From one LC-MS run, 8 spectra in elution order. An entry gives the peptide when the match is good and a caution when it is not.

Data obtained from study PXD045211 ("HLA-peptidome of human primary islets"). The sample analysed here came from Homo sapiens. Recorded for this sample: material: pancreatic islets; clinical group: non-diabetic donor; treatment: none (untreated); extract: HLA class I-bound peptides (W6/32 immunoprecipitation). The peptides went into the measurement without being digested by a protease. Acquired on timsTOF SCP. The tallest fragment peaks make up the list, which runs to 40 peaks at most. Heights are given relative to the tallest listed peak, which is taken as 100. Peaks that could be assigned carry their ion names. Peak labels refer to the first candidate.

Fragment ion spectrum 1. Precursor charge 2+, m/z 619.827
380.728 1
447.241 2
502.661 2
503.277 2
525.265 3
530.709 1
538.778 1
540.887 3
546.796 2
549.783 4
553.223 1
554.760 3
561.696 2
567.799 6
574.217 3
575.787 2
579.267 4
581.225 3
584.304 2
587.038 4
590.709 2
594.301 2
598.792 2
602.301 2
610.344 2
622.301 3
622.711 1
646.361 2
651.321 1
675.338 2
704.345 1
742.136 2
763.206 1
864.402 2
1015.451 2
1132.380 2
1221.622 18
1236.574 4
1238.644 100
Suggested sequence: not identified

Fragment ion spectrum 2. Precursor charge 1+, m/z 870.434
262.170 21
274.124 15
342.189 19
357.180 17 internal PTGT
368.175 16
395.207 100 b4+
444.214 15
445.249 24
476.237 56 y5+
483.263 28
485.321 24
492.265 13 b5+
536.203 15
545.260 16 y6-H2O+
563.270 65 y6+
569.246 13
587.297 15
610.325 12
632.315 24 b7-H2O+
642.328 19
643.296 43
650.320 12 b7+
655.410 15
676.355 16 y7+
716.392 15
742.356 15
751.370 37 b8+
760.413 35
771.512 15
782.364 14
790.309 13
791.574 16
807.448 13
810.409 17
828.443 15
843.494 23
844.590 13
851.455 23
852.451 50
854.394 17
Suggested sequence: GHLSPTGTT (prob. 95%)
Modified residues: none

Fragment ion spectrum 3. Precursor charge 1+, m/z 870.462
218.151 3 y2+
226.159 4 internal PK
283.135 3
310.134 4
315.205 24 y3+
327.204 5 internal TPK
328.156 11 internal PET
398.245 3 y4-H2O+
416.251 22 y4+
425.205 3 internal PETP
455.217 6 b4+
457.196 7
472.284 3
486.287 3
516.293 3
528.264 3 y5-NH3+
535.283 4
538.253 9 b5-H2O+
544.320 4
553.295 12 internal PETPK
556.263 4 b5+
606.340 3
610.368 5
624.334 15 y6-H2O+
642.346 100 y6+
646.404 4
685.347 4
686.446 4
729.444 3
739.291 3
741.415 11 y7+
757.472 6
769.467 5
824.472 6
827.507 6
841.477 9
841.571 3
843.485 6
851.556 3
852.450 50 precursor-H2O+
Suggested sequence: EVPETPKA (prob. 95%)
Modified residues: none

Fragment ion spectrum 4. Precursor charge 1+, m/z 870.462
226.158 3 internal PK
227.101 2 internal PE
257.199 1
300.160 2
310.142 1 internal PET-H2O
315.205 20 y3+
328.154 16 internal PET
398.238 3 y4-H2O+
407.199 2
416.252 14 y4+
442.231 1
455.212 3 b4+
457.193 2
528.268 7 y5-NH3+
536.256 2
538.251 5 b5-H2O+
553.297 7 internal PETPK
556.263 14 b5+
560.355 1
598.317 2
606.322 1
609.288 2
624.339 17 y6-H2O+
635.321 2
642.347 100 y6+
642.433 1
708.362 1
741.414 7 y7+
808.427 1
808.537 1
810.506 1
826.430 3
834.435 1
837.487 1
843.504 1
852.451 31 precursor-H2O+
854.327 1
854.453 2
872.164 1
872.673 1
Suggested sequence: EVPETPKA (prob. 90%)
Modified residues: none

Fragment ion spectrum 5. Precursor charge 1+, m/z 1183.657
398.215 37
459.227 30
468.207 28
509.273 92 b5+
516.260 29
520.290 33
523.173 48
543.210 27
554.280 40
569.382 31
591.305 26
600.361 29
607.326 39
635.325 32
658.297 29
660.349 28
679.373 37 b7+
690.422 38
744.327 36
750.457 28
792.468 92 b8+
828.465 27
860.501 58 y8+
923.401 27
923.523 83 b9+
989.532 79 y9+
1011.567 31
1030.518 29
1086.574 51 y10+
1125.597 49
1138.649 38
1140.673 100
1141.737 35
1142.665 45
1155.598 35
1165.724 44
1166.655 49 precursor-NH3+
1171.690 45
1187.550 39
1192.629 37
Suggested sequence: PPEGKLGIMEL (prob. 95%)
Modified residues: none

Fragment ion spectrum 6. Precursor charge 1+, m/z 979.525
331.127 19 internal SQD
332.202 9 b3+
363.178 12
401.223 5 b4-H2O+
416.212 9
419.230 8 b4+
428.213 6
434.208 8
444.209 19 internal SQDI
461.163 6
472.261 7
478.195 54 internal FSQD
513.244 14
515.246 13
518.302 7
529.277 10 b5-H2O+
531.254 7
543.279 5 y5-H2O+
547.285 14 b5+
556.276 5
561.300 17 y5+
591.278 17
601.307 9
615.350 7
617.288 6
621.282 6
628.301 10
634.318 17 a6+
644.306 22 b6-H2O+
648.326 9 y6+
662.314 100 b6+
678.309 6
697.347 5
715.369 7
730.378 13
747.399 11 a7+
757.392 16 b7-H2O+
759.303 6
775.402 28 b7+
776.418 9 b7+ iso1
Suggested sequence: ALFSQDISV (prob. 65%) / ALFSGDALSV (prob. 20%)
More than one peptide fits the precursor and some of the fragments.

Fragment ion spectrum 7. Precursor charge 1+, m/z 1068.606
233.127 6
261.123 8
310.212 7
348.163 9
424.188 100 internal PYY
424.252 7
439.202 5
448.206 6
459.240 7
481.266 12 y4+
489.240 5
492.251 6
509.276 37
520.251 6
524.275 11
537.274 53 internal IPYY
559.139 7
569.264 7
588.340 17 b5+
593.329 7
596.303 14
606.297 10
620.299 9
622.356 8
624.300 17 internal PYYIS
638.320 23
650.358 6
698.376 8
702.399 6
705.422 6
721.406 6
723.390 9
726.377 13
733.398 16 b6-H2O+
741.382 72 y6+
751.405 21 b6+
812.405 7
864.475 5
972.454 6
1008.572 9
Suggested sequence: TLIPYYISV (prob. 95%)
Modified residues: none

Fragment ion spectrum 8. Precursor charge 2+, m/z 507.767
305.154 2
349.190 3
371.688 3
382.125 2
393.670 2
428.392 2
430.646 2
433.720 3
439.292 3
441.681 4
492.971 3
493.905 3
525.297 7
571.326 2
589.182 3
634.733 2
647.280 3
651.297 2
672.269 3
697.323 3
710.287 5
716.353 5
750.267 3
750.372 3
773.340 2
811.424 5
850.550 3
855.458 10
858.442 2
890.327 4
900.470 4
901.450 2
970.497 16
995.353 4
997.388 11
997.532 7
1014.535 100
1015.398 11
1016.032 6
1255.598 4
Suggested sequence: unidentified